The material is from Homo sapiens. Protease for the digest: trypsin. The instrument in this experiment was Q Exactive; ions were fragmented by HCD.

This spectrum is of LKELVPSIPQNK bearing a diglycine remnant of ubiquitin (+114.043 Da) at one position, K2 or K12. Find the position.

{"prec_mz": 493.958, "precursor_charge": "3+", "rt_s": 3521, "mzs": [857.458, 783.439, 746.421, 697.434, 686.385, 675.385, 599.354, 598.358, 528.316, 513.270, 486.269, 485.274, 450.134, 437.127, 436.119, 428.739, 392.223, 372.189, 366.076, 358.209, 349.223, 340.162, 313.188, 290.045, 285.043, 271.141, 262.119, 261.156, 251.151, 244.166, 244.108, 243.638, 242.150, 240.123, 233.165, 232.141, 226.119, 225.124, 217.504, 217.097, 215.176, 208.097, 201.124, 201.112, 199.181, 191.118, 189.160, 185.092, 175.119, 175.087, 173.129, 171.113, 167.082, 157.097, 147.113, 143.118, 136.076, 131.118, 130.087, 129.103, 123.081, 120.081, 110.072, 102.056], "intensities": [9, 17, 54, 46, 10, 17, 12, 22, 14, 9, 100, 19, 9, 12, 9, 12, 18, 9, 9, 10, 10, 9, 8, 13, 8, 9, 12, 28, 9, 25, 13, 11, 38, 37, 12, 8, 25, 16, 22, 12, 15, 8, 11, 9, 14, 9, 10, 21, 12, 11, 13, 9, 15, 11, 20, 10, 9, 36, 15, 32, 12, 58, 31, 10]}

Putting the modification on K2 matches y4 at 486.269, b4 at 598.358 and b5 at 697.434; putting it on K12 does not. So it is K2: LK[GG]ELVPSIPQNK.

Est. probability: 99%
Interpreted peaks: 486.269: y4; 697.434: b5; 129.103: y1-18; 261.156: y2; 598.358: b4; 147.113: y1; 485.274: b3; 392.223: y7^2; 783.439: y7; 130.087: y1-17; 599.354: y5; 243.638: y4^2; 686.385: y6; 102.056: imm(E); 372.189: y3-17; 340.162: int. PQN
Probably co-isolated: LQAFGLNPK (2+, m/z 494.29): 242.150: b2; 244.166: y2; 313.188: b3; 358.209: y3; 528.316: y5; 675.385: y6; 746.421: y7